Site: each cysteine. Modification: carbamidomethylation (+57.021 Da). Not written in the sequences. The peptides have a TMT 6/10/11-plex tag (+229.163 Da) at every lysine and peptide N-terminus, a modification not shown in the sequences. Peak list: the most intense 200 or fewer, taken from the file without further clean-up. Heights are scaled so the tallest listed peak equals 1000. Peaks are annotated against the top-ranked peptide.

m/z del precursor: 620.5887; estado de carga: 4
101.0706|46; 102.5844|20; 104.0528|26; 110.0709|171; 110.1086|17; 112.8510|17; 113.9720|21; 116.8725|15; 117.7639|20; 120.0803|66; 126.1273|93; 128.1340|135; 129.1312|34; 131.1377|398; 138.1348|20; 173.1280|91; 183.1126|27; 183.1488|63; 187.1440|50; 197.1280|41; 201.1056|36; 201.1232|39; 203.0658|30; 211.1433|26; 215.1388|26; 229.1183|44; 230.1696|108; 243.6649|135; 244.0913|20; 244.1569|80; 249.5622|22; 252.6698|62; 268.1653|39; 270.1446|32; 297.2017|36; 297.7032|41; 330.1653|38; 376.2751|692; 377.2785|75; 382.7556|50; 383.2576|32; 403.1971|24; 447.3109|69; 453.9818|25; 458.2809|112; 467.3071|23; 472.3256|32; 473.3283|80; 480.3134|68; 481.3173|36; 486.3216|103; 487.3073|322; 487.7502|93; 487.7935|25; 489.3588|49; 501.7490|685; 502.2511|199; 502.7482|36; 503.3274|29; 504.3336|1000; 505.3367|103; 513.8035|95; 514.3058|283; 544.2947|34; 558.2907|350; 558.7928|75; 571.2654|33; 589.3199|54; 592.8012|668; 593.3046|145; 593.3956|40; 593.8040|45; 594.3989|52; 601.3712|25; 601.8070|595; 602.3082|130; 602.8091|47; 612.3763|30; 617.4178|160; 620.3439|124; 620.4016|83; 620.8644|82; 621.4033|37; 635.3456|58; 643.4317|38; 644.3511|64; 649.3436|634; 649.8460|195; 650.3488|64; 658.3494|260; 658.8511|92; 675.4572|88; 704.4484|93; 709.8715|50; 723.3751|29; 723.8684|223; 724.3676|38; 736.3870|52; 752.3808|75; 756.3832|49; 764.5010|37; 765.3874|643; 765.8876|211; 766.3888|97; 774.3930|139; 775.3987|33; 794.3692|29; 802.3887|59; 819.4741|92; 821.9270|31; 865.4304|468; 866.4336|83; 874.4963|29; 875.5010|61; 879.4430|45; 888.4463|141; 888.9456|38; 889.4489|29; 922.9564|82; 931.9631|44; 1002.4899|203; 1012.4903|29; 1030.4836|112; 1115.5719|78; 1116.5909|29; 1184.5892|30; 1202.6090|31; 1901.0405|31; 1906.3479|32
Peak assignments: 101.0706 immonium Q, 104.0528 immonium M, 110.0709 immonium H, 120.0803 immonium F, 126.1273 tag reporter, 128.1340 tag reporter, 129.1312 tag reporter, 131.1377 tag reporter, 173.1280 internal IS-CO, 183.1126 internal IS-H2O, 187.1440 internal TL-CO, 197.1280 internal TL-H2O, 201.1232 internal IS, 203.0658 internal DS, 215.1388 internal TL, 229.1183 internal LD, 230.1696 cleaved tag, 244.1569 y_2-NH3^2, 252.6698 y_2^2, 330.1653 internal TLD, 376.2751 y_1, 377.2785 y_1 iso1, 458.2809 b_2, 486.3216 y_2-H2O, 487.3073 y_2-NH3, 501.7490 b_6^2, 502.2511 b_6^2 iso1, 502.7482 b_6^2 iso2, 504.3336 y_2, 505.3367 y_2 iso1, 558.2907 b_7^2, 558.7928 b_7^2 iso1, 589.3199 b_3, 592.8012 b_8-H2O^2, 593.3046 b_8-H2O^2 iso1, 593.8040 b_8-H2O^2 iso2, 601.8070 b_8^2, 602.3082 b_8^2 iso1, 602.8091 b_8^2 iso2, 617.4178 y_3, 649.3436 b_9-H2O^2, 649.8460 b_9-H2O^2 iso1, 650.3488 b_9-H2O^2 iso2, 658.3494 b_9^2, 658.8511 b_9^2 iso1, 704.4484 y_4, 723.8684 b_10^2, 724.3676 b_10^2 iso1, 736.3870 b_4, 765.3874 b_11-H2O^2, 765.8876 b_11-H2O^2 iso1, 766.3888 b_11-H2O^2 iso2, 774.3930 b_11^2, 819.4741 y_5, 821.9270 b_12-H2O^2, 865.4304 b_5, 866.4336 b_5 iso1, 879.4430 b_13-H2O^2, 888.4463 b_13^2, 888.9456 b_13^2 iso1, 889.4489 b_13^2 iso2, 922.9564 b_14-H2O^2, 931.9631 b_14^2, 1002.4899 b_6, 1115.5719 b_7, 1184.5892 b_8-H2O, 1202.6090 b_8
Peptide matches:
#1 LDMFEHISLMTLDSLQK (99%)
Elemental formula: C105[13C]8H185N23[15N]2O32S2
Mass error: -0.4 ppm
Intensity explained: 79%
Bond coverage: 15 of 16
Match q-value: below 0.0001
Observed mass: 2478.326 Da
Residues the ladder does not order: L1-D2

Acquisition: The origin of the sample is Felis catus. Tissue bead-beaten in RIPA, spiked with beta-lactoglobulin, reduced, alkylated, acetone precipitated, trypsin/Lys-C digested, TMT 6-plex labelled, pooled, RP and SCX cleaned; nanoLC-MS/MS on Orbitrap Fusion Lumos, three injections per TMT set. The sample: material: kidney medulla. Protein cleavage by trypsin. MS used: Orbitrap Fusion Lumos.